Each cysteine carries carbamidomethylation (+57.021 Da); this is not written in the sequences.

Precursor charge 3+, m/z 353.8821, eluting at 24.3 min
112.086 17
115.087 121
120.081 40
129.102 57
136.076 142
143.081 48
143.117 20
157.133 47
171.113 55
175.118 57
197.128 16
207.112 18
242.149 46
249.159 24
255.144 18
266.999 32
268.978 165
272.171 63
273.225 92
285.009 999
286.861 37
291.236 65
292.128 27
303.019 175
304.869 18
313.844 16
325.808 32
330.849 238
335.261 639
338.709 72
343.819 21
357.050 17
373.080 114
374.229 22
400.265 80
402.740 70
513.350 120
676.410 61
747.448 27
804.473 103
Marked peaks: y1 +R = 175.12, y2 +P = 272.17, y3 +K = 400.27, y4 +L = 513.35, y5 +Y = 676.41, y5++ = 338.71, y6 +A = 747.45, y6++ = 374.23, y7 +G = 804.47, y7++ = 402.74, b2 +AA = 143.08, y2-NH3 = 255.14, a2 = 115.09, int ALG = 242.15, int GAY = 292.13, R-NH3 immonium = 112.09, Y immonium = 136.08
Sequence: AALGAYLKPR
Match confidence: near certain
Mods: none; Calculated monoisotopic mass: 1058.6237 Da; Intensity explained: 27%; Bonds covered: 8 of 9; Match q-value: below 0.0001; Neutral mass: 1058.624 Da; Residues whose order the peaks leave open: none

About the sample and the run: Digestion of the proteins employed trypsin. Fragmentation: HCD; instrument: Q Exactive.